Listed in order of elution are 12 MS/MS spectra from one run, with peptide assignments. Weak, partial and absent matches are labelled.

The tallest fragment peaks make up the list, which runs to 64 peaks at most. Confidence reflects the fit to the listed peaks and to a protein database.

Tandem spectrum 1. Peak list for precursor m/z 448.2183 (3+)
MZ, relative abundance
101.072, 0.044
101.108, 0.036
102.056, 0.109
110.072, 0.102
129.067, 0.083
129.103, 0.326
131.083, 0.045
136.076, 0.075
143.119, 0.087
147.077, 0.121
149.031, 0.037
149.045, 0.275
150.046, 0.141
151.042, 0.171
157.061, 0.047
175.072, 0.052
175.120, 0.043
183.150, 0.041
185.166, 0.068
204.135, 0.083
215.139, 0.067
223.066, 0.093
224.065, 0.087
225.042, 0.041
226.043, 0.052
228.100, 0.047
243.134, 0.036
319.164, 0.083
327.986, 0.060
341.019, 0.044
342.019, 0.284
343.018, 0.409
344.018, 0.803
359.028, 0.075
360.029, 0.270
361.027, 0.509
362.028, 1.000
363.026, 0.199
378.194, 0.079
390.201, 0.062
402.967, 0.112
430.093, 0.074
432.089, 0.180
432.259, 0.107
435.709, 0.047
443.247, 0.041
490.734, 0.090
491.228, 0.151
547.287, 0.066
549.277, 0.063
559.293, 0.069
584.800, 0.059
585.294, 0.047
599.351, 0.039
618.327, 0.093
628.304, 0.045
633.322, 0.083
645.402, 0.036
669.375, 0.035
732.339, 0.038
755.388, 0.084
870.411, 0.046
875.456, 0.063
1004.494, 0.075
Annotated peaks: {"y1 +R": 175.120, "y4 +SLG": 432.259, "y5 +D": 547.287, "y6 +A": 618.327, "y7 +H": 755.388, "y7(2+)": 378.194, "y8 +D": 870.411, "y8(2+)": 435.709, "y10(2+) +VQ": 549.277, "y12(2+) +SA": 628.304, "b2 +SS": 175.072, "y9-18(2+)": 490.734, "y9-17(2+)": 491.228, "b2-18": 157.061, "b3-18": 228.100, "a2": 147.077, "Imm-Q": 101.072, "Imm-H": 110.072}
Assignment: SSAVQDHADSLGR (0.99)
Formula: C53H87N19O22 | Error: +4.3 ppm | Protein match: 2-isopropylmalate synthase (LEU4, P06208) | Residues: 443-455 | Termini: one end was not made by the enzyme

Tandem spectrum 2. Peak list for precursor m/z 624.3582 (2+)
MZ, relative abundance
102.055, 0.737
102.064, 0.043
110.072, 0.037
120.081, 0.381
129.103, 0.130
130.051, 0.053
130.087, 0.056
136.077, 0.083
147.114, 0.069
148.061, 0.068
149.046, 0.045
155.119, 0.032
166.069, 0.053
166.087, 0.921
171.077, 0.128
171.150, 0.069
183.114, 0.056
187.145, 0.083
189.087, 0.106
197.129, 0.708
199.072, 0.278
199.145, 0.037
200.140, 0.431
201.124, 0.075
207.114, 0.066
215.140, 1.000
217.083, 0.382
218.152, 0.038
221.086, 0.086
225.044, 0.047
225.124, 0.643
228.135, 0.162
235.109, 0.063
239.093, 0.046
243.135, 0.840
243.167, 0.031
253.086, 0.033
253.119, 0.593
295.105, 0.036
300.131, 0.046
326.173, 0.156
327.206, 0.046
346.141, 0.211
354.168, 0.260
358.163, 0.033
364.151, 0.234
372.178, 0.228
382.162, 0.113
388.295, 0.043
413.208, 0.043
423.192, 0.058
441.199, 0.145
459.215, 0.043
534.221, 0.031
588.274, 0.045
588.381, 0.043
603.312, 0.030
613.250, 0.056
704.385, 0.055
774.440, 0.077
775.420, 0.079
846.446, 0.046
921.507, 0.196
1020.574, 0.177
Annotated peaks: {"y1 +K": 147.114, "y3 +LK": 388.295, "y5 +AE": 588.381, "y7 +AD": 774.440, "y8 +F": 921.507, "y9 +V": 1020.574, "b2 +NI": 228.135, "b3 +V": 327.206, "y1-18": 129.103, "y1-17": 130.087, "a2": 200.140, "Imm-E": 102.055, "Imm-F": 120.081}
Assignment: NIVFADAELKK (0.75)

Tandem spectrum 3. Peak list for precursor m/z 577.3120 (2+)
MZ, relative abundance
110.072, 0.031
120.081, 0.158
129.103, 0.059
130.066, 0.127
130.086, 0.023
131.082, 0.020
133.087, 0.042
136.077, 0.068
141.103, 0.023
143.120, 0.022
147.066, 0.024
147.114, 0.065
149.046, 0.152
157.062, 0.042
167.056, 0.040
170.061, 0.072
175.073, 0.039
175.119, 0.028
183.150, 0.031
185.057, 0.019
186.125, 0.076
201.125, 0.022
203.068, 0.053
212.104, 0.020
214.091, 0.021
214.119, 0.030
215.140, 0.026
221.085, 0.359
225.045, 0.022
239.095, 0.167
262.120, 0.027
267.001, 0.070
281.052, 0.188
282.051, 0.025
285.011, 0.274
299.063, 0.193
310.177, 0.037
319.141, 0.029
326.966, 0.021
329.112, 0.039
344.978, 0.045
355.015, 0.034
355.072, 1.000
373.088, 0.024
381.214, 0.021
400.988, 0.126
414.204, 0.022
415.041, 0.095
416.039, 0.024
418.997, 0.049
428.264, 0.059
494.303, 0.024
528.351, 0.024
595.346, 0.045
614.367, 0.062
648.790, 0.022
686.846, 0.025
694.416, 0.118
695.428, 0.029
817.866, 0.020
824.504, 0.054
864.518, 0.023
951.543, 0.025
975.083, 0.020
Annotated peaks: {"y1 +K": 147.114, "y2 +Y": 310.177, "y3 +A": 381.214, "y4 +L": 494.303, "y5 +T": 595.346, "y6 +V": 694.416, "y8 +GI": 864.518, "y9 +S": 951.543, "b2 +SD": 203.068, "y1-18": 129.103, "y1-17": 130.086, "b2-18": 185.057, "b4-18": 329.112, "a2": 175.073, "Imm-Y": 136.077}
Assignment: SDSGIVTLAYK (0.90)
Formula: C51H84N12O18 | Error: +5.9 ppm | Protein match: Non-selective voltage-gated ion channel 1 (POR1, P04840) | Residues: 238-248 | Termini: one end was not made by the enzyme

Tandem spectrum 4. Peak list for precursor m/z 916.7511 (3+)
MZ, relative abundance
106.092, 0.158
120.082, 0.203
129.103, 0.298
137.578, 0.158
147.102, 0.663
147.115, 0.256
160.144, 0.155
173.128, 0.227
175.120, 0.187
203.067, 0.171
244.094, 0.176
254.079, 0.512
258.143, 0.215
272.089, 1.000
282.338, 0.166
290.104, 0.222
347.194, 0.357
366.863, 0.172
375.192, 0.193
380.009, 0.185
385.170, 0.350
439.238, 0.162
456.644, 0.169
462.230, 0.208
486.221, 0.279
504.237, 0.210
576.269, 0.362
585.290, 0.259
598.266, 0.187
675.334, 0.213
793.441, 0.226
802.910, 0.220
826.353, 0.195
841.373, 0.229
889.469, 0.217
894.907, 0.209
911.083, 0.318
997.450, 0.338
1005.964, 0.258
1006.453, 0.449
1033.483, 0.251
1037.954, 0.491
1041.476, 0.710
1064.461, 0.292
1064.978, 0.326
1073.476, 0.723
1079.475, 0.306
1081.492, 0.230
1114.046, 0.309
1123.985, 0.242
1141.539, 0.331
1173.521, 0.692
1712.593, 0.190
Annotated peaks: {"y1 +K": 147.115, "y3 +AE": 347.194, "y4 +D": 462.230, "y5 +N": 576.269, "y6 +V": 675.334, "y9 +EQM(+15.99)": 1079.475, "y19(2+)": 1037.954, "y20(2+) +A": 1073.476, "y22(2+) +TV": 1173.521, "b2 +DS": 203.067, "b3 +S": 290.104, "b5 +IT": 504.237, "y1-18": 129.103, "y2-18": 258.143, "y20-64(2+)": 1041.476, "y20-18(2+)": 1064.461, "y20-17(2+)": 1064.978, "y22-64(2+)": 1141.539, "b3-18": 272.089, "b4-18": 385.170, "b5-18": 486.221, "b6-18": 585.290, "precursor-17(3+)": 911.083, "internal NE": 244.094}
Assignment: DSSITVAGSSGLSENEIEQM(+15.99)VNDAEK with a sodium ion in place of a proton (+21.982 Da) (unlocalised) (0.40)

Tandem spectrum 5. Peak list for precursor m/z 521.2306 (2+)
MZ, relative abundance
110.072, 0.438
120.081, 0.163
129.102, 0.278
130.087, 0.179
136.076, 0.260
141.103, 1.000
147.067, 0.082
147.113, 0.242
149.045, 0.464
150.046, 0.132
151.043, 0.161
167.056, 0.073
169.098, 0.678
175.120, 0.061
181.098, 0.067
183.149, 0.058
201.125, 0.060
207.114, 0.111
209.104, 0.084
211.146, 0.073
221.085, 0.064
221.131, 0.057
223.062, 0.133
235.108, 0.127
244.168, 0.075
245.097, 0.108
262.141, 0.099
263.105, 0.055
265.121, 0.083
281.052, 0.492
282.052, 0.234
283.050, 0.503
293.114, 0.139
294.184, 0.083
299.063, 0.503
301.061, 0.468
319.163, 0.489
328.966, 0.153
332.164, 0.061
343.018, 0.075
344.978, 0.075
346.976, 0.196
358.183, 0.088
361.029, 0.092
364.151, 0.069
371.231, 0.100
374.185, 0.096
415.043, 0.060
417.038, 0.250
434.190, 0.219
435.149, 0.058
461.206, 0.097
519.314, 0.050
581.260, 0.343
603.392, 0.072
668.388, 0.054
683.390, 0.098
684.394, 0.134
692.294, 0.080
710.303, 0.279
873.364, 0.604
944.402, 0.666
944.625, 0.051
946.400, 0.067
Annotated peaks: {"y1 +K": 147.113, "y2 +D": 262.141, "y3 +G": 319.163, "y4 +D": 434.190, "y5 +F": 581.260, "y6 +E": 710.303, "y7 +Y": 873.364, "y8 +A": 944.402, "b2 +PA": 169.098, "b3 +Y": 332.164, "b4 +E": 461.206, "y1-18": 129.102, "y1-17": 130.087, "y6-18": 692.294, "a2": 141.103, "internal AY-28": 207.114, "internal AY": 235.108, "internal FD": 263.105, "internal YE-28": 265.121, "internal YE": 293.114, "internal AYE": 364.151, "Imm-F": 120.081, "Imm-Y": 136.076}
Assignment: PAYEFDGDK (0.99)
Formula: C47H64N10O17 | Error: +1.5 ppm | Protein match: Cytochrome b-c1 complex subunit Rieske, mitochondrial (RIP1, P08067) | Residues: 203-211 | Termini: one end was not made by the enzyme

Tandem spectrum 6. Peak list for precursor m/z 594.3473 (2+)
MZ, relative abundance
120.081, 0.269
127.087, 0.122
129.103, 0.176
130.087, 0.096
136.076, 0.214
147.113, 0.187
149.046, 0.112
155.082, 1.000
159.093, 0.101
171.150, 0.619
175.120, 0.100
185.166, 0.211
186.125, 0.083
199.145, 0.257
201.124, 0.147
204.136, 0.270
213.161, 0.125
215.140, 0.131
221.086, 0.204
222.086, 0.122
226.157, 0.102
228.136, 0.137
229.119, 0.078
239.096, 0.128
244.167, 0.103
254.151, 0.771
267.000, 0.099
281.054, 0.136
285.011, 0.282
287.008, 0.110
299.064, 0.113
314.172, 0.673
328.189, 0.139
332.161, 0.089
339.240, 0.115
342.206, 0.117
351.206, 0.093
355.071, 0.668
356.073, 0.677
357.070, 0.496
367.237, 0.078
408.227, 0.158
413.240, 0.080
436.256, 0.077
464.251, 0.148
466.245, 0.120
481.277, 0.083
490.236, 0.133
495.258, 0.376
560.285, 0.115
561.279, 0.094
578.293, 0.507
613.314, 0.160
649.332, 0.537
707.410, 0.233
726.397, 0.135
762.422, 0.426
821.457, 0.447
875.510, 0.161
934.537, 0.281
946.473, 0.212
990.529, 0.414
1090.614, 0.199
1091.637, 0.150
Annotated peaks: {"y1 +K": 147.113, "y2 +G": 204.136, "y3 +F": 351.206, "y4 +G": 408.227, "y5 +S": 495.258, "y7 +IV": 707.410, "y8 +N": 821.457, "y9 +I": 934.537, "y11 +GV": 1090.614, "b2 +PG": 155.082, "b3 +V": 254.151, "b4 +I": 367.237, "b5 +N": 481.277, "y1-18": 129.103, "y1-17": 130.087, "y2-18": 186.125, "b5-17": 464.251, "a2": 127.087, "a3": 226.157, "a4": 339.240, "Imm-F": 120.081}
Assignment: PGVINIVSGFGK (0.99)
Formula: C55H90N14O15 | Error: +7.6 ppm | Protein match: Potassium-activated aldehyde dehydrogenase, mitochondrial (ALD4, P46367) | Residues: 238-249 | Termini: one end was not made by the enzyme

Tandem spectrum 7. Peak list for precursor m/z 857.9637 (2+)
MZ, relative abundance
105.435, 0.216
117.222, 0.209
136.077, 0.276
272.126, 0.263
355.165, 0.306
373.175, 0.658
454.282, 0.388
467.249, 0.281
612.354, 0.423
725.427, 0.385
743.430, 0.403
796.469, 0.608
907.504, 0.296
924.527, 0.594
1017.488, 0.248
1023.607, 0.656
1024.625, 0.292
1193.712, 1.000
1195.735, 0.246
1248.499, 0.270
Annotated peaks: {"y4": 454.282, "y6 +SA": 612.354, "y7 +L": 725.427, "y8 +A": 796.469, "y9 +Q": 924.527, "y10 +V": 1023.607, "y12 +GL": 1193.712, "y9-17": 907.504, "b3-18": 272.126, "b4-18": 373.175}
Assignment: STTTMGLVQALSAHLGK (0.90)
Formula: C73H127N21O24S | Error: +2.6 ppm | Protein match: C-1-tetrahydrofolate synthase, mitochondrial (MIS1, P09440) | Residues: 415-431

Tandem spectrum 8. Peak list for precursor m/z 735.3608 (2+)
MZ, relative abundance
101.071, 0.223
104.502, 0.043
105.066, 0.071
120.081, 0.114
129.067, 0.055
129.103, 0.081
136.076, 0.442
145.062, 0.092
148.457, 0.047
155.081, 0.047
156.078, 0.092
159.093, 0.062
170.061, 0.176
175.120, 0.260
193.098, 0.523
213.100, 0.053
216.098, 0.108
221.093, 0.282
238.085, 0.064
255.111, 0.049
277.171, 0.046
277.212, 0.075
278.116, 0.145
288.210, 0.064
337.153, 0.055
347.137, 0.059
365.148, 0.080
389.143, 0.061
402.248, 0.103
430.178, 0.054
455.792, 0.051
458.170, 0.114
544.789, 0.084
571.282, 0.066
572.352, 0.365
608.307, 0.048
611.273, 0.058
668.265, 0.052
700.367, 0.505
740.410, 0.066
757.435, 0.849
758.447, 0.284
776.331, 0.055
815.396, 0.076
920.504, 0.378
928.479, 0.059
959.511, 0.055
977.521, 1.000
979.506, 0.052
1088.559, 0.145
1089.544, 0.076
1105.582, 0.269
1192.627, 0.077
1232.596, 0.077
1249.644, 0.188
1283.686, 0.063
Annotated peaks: {"y1 +R": 175.120, "y3 +NL": 402.248, "y5 +GL": 572.352, "y7 +GQ": 757.435, "y8 +Y": 920.504, "y9 +G": 977.521, "y10 +Q": 1105.582, "y11 +S": 1192.627, "y12 +G": 1249.644, "b2 +GY": 221.093, "b3 +G": 278.116, "b4 +S": 365.148, "y7-17": 740.410, "y10-17": 1088.559, "y10-17(2+)": 544.789, "y12-17": 1232.596, "b4-18": 347.137, "a2": 193.098, "a4": 337.153, "internal GS": 145.062, "internal SQ": 216.098, "Imm-Q": 101.071, "Imm-Y": 136.076}
Assignment: GYGSQGYGQGLNLR (0.99)
Formula: C63H96N20O21 | Error: +0.8 ppm | Protein match: Ketol-acid reductoisomerase, mitochondrial (ILV5, P06168) | Residues: 84-97 | Termini: one end was not made by the enzyme

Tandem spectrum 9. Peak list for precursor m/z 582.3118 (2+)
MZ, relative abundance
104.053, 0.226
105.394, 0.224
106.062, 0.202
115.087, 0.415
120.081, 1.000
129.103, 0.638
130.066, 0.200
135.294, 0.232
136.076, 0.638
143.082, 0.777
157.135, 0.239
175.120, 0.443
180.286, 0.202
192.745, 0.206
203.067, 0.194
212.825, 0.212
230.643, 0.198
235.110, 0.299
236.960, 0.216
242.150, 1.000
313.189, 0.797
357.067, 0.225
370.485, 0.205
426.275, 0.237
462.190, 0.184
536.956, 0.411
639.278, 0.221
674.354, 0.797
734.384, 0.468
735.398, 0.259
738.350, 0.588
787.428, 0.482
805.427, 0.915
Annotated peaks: {"y1 +R": 175.120, "y5": 639.278, "y6 +V": 738.350, "b1 +(+43.01)-V": 143.082, "b2 +V": 242.150, "b3 +A": 313.189, "b4 +I": 426.275, "y6-64": 674.354, "a1": 115.087, "Imm-M": 104.053}
Assignment: (+43.01)-VVAIVESTM(+15.99)R (0.90)
Formula: C48H86N14O17S | Error: +6.4 ppm | Protein match: Acetyl-CoA hydrolase (ACH1, P32316) | Residues: 225-234

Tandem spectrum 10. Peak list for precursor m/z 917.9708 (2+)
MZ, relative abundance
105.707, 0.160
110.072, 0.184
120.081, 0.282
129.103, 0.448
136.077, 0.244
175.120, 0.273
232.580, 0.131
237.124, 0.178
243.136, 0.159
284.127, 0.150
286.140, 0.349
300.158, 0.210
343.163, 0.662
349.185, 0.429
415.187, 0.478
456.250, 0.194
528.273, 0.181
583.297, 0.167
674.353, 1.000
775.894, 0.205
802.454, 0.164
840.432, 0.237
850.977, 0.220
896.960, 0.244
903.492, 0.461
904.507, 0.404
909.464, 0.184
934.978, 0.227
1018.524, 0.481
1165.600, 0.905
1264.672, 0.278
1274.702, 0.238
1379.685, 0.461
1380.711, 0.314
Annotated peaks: {"y1 +R": 175.120, "y3 +SS": 349.185, "y6 +PLD": 674.353, "y7 +K": 802.454, "y8 +T": 903.492, "y9 +D": 1018.524, "y10 +F": 1165.600, "y10(2+)": 583.297, "y11 +V": 1264.672, "y12 +D": 1379.685, "b2 +(+43.01)-LE": 286.140, "b3 +G": 343.163, "b4 +I": 456.250, "a1": 129.103, "precursor-17(2+)": 909.464, "internal EGI": 300.158, "internal EGID": 415.187, "Imm-F": 120.081}
Assignment: (+43.01)-LEGIDVFDTKPLDSSR (0.80)

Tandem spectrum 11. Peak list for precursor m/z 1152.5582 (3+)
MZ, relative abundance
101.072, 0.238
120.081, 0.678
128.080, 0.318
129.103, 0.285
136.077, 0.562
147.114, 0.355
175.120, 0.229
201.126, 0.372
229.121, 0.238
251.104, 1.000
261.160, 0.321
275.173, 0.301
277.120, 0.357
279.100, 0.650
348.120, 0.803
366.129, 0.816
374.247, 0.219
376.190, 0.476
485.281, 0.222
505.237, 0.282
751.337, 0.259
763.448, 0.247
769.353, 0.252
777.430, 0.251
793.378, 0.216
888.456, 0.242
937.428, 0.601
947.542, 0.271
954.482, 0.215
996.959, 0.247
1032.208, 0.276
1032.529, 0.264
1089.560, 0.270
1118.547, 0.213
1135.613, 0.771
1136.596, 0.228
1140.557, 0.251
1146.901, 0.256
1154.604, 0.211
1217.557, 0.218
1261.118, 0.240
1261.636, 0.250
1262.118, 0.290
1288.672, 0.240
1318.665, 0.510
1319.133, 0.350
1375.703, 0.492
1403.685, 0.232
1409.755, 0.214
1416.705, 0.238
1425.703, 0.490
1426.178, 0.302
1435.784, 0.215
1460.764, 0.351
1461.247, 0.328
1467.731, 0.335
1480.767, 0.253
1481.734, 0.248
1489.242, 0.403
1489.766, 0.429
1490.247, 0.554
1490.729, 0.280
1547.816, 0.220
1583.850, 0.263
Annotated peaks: {"y1 +K": 147.114, "y3 +GA": 275.173, "y4 +V": 374.247, "y9": 947.542, "y13": 1435.784, "y22(2+)": 1261.118, "y27(2+)": 1489.242, "b2 +DY": 279.100, "b3 +S": 366.129, "y1-18": 129.103, "y2-17": 201.126, "y5-17": 485.281, "y25-17(2+)": 1416.705, "b3-18": 348.120, "a2": 251.104, "precursor-17(3+)": 1146.901, "Imm-Q": 101.072, "Imm-F": 120.081, "Imm-Y": 136.077}
Assignment: DYSLGATLNNEQITTVDFFQNVNAFLQVGAK plus a calcium ion in place of two protons (+37.947 Da), site not determined (0.40)

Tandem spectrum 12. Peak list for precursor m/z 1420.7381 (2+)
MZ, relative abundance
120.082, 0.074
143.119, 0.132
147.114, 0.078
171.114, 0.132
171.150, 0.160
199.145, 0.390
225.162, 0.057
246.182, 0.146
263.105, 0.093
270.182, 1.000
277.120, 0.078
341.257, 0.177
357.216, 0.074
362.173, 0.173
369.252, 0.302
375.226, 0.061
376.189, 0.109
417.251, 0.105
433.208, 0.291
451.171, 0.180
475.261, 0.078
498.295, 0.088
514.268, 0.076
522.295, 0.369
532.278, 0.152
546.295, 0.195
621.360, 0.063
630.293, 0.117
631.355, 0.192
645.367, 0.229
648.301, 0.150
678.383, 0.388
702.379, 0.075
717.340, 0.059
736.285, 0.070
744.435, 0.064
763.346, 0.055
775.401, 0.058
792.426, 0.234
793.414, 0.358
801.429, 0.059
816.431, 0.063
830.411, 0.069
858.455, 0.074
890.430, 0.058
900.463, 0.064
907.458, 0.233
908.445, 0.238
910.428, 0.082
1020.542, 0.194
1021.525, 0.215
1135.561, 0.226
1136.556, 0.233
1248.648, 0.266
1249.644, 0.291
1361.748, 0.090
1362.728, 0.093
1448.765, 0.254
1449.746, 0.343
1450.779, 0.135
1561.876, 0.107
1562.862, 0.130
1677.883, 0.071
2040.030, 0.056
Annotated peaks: {"y1 +K": 147.114, "y2 +V": 246.182, "y3 +E": 375.226, "y4 +F": 522.295, "y5 +V": 621.360, "y6 +G": 678.383, "y7 +N(+0.98)": 793.414, "y8 +D": 908.445, "y9 +I": 1021.525, "y10 +D": 1136.556, "y11 +L": 1249.644, "y12 +I": 1362.728, "y13 +S": 1449.746, "y14 +I": 1562.862, "y15 +D": 1677.883, "y19": 2040.030, "b2 +VV": 199.145, "b3 +A": 270.182, "b4 +V": 369.252, "b6 +FD": 631.355, "b7 +L": 744.435, "y3-18": 357.216, "y7-18": 775.401, "y8-18": 890.430, "a2": 171.150, "a4": 341.257, "internal VA-28": 143.119, "internal VA": 171.114, "internal FD": 263.105, "internal FE": 277.120, "internal VFD": 362.173, "internal FDL": 376.189, "internal VAVF": 417.251, "internal AVFD": 433.208, "internal VFDL": 475.261, "Imm-F": 120.082}
Assignment: VVAVFDLGGGTFDISILDIDN(+0.98)GVFEVK (0.90)
Formula: C131H202N28O42 | Error: +3.0 ppm | Protein match: Import motor subunit, mitochondrial (SSC1, P0CS90) | Residues: 216-242

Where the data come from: This sample is of Saccharomyces cerevisiae origin. Conditions of this sample: material: mitochondria; genotype: wild type; method: Orbitrap Exploris 480, DDA positive mode. Cleaved with trypsin. MS2 fragmentation method: HCD.